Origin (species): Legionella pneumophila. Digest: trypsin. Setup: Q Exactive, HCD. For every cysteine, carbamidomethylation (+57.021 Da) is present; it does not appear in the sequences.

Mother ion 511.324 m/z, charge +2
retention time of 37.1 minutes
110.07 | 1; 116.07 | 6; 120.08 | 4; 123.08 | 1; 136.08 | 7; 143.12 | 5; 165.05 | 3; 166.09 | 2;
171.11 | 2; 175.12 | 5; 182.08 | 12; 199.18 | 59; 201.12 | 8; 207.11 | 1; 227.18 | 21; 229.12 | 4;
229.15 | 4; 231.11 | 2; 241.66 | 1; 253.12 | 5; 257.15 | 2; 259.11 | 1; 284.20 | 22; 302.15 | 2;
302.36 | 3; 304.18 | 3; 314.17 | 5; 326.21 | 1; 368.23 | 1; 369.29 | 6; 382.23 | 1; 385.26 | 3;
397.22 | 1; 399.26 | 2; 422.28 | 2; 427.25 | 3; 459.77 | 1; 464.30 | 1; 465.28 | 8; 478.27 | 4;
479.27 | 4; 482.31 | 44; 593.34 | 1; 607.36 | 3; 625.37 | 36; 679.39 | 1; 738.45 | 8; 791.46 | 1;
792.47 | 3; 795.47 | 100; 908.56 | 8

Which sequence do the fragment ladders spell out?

Converting the precursor at m/z 511.324 (2+) to neutral mass gives 1020.633 Da.

For the y series, read from the C-terminus and start from water plus a proton (19.018):
y1 175.12: +156.10 = R
y3 385.26: +210.14 = a gap that fits L/I + P (order open)
y4 482.31: +97.05 = P
y5 625.37: +143.06 = E(+14.02)
y6 738.45: +113.08 = L/I
y7 795.47: +57.02 = G
y8 908.56: +113.09 = L/I
Remaining mass between the last y ion and MH+: 113.08 = L/I

The b ladder begins at 1.007 (a proton) and is read from the N-terminus:
b2 227.18: +226.17 = tentatively L/I + L/I
b3 284.20: +57.02 = G

So far the sequence reads LLGLE(me)P[gap 210.14]R, with masses in place of the unread parts. I and L are not distinguished.

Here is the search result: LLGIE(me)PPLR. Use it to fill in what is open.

The gap of 210.14 is PL, calculated 210.137.
Total: 1020.633 Da calculated, 1020.633 Da from the precursor.

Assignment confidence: 0.90
Annotated peaks: 175.12 -> y1, 385.26 -> y3, 482.31 -> y4, 241.66 -> y4^2, 625.37 -> y5, 738.45 -> y6, 795.47 -> y7, 908.56 -> y8, 227.18 -> b2, 284.20 -> b3, 368.23 -> y3-NH3, 464.30 -> y4-H2O, 465.28 -> y4-NH3, 607.36 -> y5-H2O, 304.18 -> y5-H2O^2, 199.18 -> a2, 143.12 -> internal LG-CO, 171.11 -> internal LG, 229.15 -> internal IE(me)-CO, 257.15 -> internal IE(me), 314.17 -> internal GIE(me), 427.25 -> internal LGIE(me)